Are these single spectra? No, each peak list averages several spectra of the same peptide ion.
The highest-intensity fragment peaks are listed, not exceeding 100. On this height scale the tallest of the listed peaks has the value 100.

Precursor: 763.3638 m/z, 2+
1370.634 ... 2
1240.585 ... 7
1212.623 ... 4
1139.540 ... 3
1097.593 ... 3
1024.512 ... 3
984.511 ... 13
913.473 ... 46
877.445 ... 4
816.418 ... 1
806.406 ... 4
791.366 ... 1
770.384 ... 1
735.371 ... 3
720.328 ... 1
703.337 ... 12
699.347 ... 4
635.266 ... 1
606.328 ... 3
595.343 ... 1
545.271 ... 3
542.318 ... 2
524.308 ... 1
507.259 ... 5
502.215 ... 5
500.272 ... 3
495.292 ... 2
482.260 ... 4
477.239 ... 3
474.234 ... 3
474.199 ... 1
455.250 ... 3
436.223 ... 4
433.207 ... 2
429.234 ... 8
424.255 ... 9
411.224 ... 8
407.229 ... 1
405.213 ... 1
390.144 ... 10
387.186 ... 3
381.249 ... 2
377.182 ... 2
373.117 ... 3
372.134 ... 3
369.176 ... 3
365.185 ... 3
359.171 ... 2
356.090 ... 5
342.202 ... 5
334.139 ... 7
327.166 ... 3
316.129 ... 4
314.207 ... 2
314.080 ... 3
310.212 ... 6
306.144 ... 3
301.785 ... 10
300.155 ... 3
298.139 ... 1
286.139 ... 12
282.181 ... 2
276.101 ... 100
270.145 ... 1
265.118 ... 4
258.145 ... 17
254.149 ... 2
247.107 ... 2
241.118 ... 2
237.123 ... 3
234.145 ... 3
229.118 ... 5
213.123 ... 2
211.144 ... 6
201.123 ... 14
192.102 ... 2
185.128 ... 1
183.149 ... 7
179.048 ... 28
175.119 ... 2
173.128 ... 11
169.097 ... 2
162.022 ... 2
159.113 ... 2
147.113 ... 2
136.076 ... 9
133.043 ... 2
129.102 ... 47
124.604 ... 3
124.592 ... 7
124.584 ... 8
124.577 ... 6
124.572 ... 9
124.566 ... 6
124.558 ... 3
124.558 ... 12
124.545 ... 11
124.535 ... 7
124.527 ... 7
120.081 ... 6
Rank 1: (+57.02)-VETDFAAEVAAMSK
Posterior probability: 75%
Other candidates: VE(+57.02)TDFAAEVAAMSK (prob. 25%)
From protein: Elongation factor Ts (tsf, P0A6P1); Residues: 268-281; Taxon: Escherichia coli
Fragment matches for the first candidate:
120.081 → Imm-F
129.102 → a1
147.113 → y1
234.145 → y2
258.145 → a2
286.139 → b2
300.155 → AEV internal
334.139 → DFA internal
365.185 → y3
369.176 → b3-18
387.186 → b3
436.223 → y4
502.215 → b4
507.259 → y5
606.328 → y6
735.371 → y7
806.406 → y8
877.445 → y9
1024.512 → y10
1139.540 → y11
1240.585 → y12

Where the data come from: The sample was taken from Escherichia coli. For these spectra the fragmentation method was HCD.